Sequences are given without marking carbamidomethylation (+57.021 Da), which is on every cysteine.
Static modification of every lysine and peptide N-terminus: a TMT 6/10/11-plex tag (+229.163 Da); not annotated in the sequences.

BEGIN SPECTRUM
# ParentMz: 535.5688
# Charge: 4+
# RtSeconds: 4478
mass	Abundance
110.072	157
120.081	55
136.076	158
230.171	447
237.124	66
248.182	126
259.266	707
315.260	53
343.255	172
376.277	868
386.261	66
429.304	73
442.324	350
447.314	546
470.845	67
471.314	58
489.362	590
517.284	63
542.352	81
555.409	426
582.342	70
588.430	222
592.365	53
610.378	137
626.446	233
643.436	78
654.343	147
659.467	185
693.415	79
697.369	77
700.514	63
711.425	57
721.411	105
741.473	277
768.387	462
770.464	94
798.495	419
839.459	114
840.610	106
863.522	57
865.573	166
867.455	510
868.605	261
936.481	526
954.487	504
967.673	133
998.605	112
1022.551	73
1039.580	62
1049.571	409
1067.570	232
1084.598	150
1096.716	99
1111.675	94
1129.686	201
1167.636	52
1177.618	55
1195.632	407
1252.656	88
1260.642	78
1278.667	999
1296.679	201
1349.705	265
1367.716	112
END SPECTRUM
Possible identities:
#1 SAEHNVSLQTALAVIK (99%)
Formula: C89[13C]8H165N23[15N]2O28; Monoisotopic mass: 2138.2465 Da; Intensity explained: 54%; Observed mass: 2138.246 Da; Order not fixed by the main ion series: S1-E3
Marked peaks: 1278.667 b10-H2O+, 376.277 y1+, 489.362 y2+, 936.481 b7-H2O+, 867.455 b6+, 954.487 b7+, 768.387 b5+, 230.171 intact tag, 1049.571 b8-H2O+, 1195.632 b9+, 1349.705 b11-H2O+, 1067.570 b8+, 588.430 y3+, 1296.679 b10+, 659.467 y4+, 110.072 imm H, 654.343 b4+, 839.459 a6+, 1367.716 b11+, 517.284 b3+, 1039.580 a8+, 1177.618 b9-H2O+, 1167.636 a9+

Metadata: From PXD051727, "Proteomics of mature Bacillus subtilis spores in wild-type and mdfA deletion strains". Organism: Bacillus subtilis PY79. Recorded for this sample: strain: PY79; material: mature spores; extract: high pH reversed-phase peptide fraction; fraction: 6. The digesting enzyme was trypsin. These spectra were measured on Orbitrap Fusion.